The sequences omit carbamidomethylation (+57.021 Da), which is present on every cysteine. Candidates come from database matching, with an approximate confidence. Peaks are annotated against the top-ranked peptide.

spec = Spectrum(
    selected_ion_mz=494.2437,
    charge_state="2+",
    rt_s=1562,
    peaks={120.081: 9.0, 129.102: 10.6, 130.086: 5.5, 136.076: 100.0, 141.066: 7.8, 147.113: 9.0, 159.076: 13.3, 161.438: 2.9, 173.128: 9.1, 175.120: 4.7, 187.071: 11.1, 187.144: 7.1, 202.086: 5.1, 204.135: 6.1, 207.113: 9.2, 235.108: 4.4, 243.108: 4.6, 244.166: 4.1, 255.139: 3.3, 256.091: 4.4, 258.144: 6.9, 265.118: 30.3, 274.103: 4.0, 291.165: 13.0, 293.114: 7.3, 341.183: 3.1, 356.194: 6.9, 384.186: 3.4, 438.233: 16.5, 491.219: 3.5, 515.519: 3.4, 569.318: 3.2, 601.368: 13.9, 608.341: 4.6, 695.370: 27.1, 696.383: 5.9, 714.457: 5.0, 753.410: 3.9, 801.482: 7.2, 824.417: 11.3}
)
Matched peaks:
147.11  y1 +K
204.14  y2 +G
291.17  y3 +S
438.23  y4 +F
608.34  y6 +GI
695.37  y7 +S
824.42  y8 +E
293.11  b2 +YE
129.10  y1-H2O
130.09  y1-NH3
265.12  a2
207.11  int. FS-CO
235.11  int. FS
258.14  int. SGI
274.10  int. ESG
120.08  immonium F
136.08  immonium Y
Rank 1: YESGIFSGK, firm
Mods: none
Share of listed intensity explained: 67%
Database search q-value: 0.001
Peptide ends: one end was not made by the enzyme
Residues the ladder does not order: G4-I5

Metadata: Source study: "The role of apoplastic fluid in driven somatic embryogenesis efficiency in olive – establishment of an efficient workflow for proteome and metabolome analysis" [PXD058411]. The material is from Olea europaea subsp. europaea. Recorded for this sample: strain: cultivar Galega vulgar, embryogenic line; material: conditioned culture medium (secretome). Digestion of the proteins employed trypsin. Instrument used: Orbitrap Exploris 240.